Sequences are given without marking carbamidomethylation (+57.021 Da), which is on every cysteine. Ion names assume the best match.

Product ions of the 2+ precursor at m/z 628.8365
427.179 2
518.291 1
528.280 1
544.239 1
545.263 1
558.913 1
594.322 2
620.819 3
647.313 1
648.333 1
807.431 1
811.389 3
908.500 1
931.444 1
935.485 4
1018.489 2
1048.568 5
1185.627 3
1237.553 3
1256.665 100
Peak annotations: 1256.67 precursor, 1048.57 y(8), 935.49 y(7), 1185.63 y(9), 908.50 b(7), 807.43 y(6)
Top hit: AHLQK[+86.0368]LMSDK - 0.35
Precursor neutral mass: 1255.658 Da

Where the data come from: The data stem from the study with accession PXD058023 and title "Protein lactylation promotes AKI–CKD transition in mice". The sample comes from Mus musculus. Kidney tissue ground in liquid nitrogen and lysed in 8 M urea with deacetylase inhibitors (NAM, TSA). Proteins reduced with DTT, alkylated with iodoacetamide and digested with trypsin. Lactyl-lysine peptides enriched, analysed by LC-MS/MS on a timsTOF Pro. Experimental condition: material: kidney. The digesting enzyme was trypsin. What were the spectra measured on? timsTOF Pro. The software merged each recognised isotope cluster into one peak at charge 1.